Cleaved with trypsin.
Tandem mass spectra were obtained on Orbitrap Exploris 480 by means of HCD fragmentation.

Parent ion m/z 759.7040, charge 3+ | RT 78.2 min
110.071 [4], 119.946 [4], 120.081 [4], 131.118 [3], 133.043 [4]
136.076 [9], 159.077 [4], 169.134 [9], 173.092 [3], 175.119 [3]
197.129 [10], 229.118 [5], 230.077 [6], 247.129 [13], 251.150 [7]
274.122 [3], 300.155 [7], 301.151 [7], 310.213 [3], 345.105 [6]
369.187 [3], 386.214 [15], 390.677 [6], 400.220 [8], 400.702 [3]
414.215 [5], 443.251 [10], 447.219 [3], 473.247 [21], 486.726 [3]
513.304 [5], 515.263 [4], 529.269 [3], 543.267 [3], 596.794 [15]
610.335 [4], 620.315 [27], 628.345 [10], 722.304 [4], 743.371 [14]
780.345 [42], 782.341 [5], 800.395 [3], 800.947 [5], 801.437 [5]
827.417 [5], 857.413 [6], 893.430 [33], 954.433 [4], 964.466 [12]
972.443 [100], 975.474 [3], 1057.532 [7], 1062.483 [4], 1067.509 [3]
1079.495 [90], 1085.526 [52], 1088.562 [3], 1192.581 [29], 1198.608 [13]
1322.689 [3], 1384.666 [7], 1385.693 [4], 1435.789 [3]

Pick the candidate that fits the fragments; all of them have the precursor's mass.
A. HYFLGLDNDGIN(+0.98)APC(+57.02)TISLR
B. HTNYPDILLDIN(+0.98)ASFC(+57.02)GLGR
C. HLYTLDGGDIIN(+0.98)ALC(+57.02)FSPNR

C, HLYTLDGGDIIN(+0.98)ALC(+57.02)FSPNR.

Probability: 0.99
Peak labels: 175.12 -> y1; 386.21 -> y3; 473.25 -> y4; 620.32 -> y5; 780.35 -> y6; 390.68 -> y6²⁺; 893.43 -> y7; 447.22 -> y7²⁺; 964.47 -> y8; 1079.50 -> y9; 1192.58 -> y10; 596.79 -> y10²⁺; 251.15 -> b2; 414.22 -> b3; 515.26 -> b4; 628.35 -> b5; 743.37 -> b6; 800.40 -> b7; 400.70 -> b7²⁺; 857.41 -> b8; 972.44 -> b9; 486.73 -> b9²⁺; 1085.53 -> b10; 543.27 -> b10²⁺; 1198.61 -> b11; 1384.67 -> b13; 369.19 -> y3-NH3; 610.34 -> b5-H2O; 954.43 -> b9-H2O; 1067.51 -> b10-H2O; 1057.53 -> a10; 229.12 -> LD internal; 230.08 -> DGG internal; 274.12 -> LC(+57.02) internal; 300.16 -> IN(+0.98)A internal; 345.11 -> DGGD internal; 110.07 -> immonium H; 120.08 -> immonium F; 133.04 -> immonium C(cam); 136.08 -> immonium Y